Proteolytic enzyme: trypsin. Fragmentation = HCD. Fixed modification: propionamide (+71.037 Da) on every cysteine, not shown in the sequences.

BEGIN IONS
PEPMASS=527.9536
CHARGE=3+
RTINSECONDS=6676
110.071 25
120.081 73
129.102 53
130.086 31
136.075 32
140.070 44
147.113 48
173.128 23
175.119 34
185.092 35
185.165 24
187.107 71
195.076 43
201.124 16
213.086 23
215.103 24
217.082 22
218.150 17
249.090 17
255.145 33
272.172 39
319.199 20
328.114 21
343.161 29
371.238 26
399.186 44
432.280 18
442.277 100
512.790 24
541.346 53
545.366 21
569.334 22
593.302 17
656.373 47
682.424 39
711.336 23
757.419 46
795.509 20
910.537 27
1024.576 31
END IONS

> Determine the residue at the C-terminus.
It is lysine (K).

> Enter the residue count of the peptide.
Length: 14 residues.

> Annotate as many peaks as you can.
mz,ion
147.113,y1
218.150,y2
319.199,y3
432.280,y4
545.366,y5
682.424,y6
795.509,y7
910.537,y8
1024.576,y9
512.790,y9^2+
569.334,y10^2+
129.102,y1-18
130.086,y1-17
201.124,y2-17
213.086,b2-18
328.114,b3-18
343.161,internal IND
110.071,imm. H

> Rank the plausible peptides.
ETDVINDLHLLTAK, 0.99

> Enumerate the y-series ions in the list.
y1, y2, y3, y4, y5, y6, y7, y8, y9 and y10.

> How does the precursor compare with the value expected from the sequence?
Theory gives m/z 527.9543; the error is then -1.3 ppm.

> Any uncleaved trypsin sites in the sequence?
Missed sites: 0.

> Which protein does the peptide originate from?
Obg-like ATPase 1 (PANT1444_LOCUS9628, A0A7S0HH91, Phaeocystis antarctica), residues 213 to 226.